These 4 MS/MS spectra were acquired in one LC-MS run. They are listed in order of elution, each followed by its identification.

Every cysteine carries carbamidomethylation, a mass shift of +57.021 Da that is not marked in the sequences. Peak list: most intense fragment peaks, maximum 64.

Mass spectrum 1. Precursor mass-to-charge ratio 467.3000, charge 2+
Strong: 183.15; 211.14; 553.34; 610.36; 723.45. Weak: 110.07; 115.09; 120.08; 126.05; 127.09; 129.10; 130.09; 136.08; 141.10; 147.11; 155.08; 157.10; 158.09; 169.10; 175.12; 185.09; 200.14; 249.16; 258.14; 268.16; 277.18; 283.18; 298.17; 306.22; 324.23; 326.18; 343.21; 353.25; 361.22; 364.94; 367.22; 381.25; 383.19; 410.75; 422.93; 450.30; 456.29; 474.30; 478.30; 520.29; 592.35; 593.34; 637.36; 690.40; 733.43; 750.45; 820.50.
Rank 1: IPLGPIPAR (prob. 0.90)
Bonds covered: 7 of 8
Protein: Interleukin-13 receptor subunit alpha-2 (IL13RA2, Q14627)
Protein positions: 260-268
Organism: Homo sapiens
Fragment annotation:
127.09,GP-CO internal
141.10,PA-CO internal
155.08,GP internal
158.09,y1-NH3
169.10,PA internal
175.12,y1
183.15,a2
211.14,b2
268.16,PLG internal
277.18,y5(2+)
306.22,b3-H2O
324.23,b3
326.18,y3-NH3
343.21,y3
353.25,a4
381.25,b4
410.75,y8(2+)
450.30,a5
456.29,y4
478.30,b5
553.34,y5
593.34,y6-NH3
610.36,y6
723.45,y7
820.50,y8

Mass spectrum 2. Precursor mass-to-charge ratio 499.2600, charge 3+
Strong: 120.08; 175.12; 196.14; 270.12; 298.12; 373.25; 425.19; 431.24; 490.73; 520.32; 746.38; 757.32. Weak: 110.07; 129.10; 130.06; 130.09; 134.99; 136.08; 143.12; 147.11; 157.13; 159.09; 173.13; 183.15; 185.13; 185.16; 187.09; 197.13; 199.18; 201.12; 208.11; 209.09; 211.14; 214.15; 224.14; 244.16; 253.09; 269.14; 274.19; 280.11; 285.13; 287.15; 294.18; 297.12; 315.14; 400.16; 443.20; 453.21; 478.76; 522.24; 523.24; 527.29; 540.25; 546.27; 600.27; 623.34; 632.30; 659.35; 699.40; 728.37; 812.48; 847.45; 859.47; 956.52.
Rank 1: QWQPPLSLDHFK (prob. 0.99)
Bonds covered: 10 of 11
Protein: Interleukin-13 receptor subunit alpha-2 (IL13RA2, Q14627)
Protein positions: 52-63
Organism: Homo sapiens
Fragment annotation:
110.07,imm. H
120.08,imm. F
129.10,y1-H2O
130.09,y1-NH3
147.11,y1
159.09,imm. W
173.13,LS-CO internal
183.15,PL-CO internal
201.12,LS internal
211.14,PL internal
253.09,DH internal
285.13,HF internal
287.15,a2
294.18,y2
298.12,b2-NH3
315.14,b2
400.16,DHF internal
425.19,b3-H2O
431.24,y3
443.20,b3
453.21,SLDH internal
478.76,y8(2+)
522.24,b4-H2O
527.29,y9(2+)
540.25,b4
546.27,y4
623.34,PPLSLD internal
659.35,y5
728.37,y6-H2O
746.38,y6
859.47,y7
956.52,y8

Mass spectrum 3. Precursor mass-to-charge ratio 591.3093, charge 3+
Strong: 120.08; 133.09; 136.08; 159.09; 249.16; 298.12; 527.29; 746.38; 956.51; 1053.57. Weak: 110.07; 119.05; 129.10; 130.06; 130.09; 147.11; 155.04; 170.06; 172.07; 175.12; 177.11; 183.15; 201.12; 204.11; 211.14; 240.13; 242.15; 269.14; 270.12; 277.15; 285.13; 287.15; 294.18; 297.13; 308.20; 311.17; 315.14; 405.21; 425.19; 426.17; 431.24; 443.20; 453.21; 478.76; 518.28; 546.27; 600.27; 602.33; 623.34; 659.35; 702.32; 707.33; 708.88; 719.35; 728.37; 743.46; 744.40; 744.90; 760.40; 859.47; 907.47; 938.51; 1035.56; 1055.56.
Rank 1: YLQWQPPLSLDHFK (prob. 0.99)
Bonds covered: 11 of 13
Protein: Interleukin-13 receptor subunit alpha-2 (IL13RA2, Q14627)
Protein positions: 50-63
Organism: Homo sapiens
Fragment annotation:
110.07,imm. H
120.08,imm. F
129.10,y1-H2O
130.09,y1-NH3
136.08,imm. Y
147.11,y1
159.09,imm. W
183.15,PL-CO internal
201.12,LS internal
211.14,PL internal
242.15,LQ internal
249.16,a2
277.15,b2
287.15,QW-CO internal
294.18,y2
308.20,PPL internal
315.14,QW internal
405.21,b3
431.24,y3
443.20,QWQ internal
453.21,SLDH internal
478.76,y8(2+)
518.28,y9-H2O(2+)
527.29,y9(2+)
546.27,y4
623.34,PPLSLD internal
659.35,y5
702.32,b5-NH3
719.35,b5
728.37,y6-H2O
746.38,y6
859.47,y7
938.51,y8-H2O
956.51,y8
1035.56,y9-H2O
1053.57,y9

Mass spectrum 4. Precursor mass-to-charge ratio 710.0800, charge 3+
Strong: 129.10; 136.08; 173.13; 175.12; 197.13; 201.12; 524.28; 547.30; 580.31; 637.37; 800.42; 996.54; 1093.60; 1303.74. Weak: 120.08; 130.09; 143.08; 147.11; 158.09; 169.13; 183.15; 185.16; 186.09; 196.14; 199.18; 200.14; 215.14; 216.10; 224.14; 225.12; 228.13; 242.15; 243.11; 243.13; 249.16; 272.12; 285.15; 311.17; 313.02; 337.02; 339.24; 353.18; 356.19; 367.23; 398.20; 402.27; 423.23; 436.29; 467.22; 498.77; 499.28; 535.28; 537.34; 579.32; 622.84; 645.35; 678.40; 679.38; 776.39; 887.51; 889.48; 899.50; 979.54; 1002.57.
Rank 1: QLQNIVKPLPPVYLTFTR with an M+1 precursor (prob. 0.90)
Bonds covered: 10 of 17
Protein: Interleukin-13 receptor subunit alpha-2 (IL13RA2, Q14627)
Protein positions: 231-248
Organism: Homo sapiens
Fragment annotation:
120.08,imm. F
136.08,imm. Y
158.09,y1-NH3
169.13,PV-CO internal
175.12,y1
197.13,PV internal
200.14,NI-CO internal
215.14,LT internal
224.14,b2-H2O
225.12,b2-NH3
228.13,NI internal
242.15,b2
243.11,QN internal
339.24,KPL internal
353.18,b3-NH3
356.19,LQN internal
423.23,y3
436.29,KPLP internal
467.22,b4-NH3
498.77,y8(2+)
524.28,y4
547.30,y9(2+)
579.32,b5-H2O
580.31,b5-NH3
637.37,y5
678.40,b6-H2O
679.38,b6-NH3
800.42,y6
899.50,y7
996.54,y8
1093.60,y9
1303.74,y11

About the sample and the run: The sample analysed here came from Homo sapiens. Fragmentation technique: HCD.